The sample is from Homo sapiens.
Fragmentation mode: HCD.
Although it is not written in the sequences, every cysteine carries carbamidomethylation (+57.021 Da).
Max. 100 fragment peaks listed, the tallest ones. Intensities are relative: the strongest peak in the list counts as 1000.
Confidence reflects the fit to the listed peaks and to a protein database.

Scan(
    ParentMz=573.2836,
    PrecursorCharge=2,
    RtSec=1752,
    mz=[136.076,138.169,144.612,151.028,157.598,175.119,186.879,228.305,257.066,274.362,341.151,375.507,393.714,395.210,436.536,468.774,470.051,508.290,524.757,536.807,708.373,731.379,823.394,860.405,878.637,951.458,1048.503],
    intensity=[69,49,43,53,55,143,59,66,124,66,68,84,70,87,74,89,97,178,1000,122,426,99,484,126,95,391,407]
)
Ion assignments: 175.119: y1, 395.210: y3, 508.290: y4, 708.373: y6, 823.394: y7, 951.458: y8, 1048.503: y9, 524.757: y9 2+, 136.076: imm(Y)
Suggested sequence: PPQDAEIGYR (99%)
Mods: none; Molecular formula: C50H76N14O17; Calculated mass: 1144.5513 Da; Matched intensity: 69%; Protein match: Dual specificity protein kinase TTK (TTK, P33981); Location: 247-256; Species: Homo sapiens; Order not fixed by the main ion series: A5-E6, G8-Y9